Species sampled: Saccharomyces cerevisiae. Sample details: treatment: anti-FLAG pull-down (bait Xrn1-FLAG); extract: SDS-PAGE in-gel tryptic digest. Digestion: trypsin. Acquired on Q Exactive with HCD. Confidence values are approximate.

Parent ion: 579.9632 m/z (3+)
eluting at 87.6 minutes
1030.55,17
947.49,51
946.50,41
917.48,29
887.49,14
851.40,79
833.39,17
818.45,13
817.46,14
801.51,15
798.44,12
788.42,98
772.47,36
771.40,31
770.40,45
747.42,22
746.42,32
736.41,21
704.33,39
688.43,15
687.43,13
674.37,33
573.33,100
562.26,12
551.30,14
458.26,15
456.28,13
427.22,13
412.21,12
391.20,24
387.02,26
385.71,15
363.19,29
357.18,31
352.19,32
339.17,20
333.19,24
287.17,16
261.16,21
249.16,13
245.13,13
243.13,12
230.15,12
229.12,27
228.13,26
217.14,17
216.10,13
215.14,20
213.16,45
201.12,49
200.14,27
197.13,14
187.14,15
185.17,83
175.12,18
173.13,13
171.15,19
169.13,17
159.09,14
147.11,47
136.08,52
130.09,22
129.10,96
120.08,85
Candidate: TKEVMDFVNTPLTDK
Posterior probability: 0.99
Precursor mass error: +1.3 ppm | Matched intensity: 41% | Protein match: RNA polymerase-associated protein RTF1 (RTF1, P53064) | Position in protein: 362-376 | Protein's organism: Saccharomyces cerevisiae
Fragment matches:
mz,ion
147.11,y1
363.19,y3
573.33,y5
287.17,y5(2+)
674.37,y6
788.42,y7
887.49,y8
230.15,b2
458.26,b4
704.33,b6
851.40,b7
129.10,y1-H2O
130.09,y1-NH3
770.40,y7-H2O
385.71,y7-H2O(2+)
833.39,b7-H2O
427.22,internal PLTD
120.08,F immonium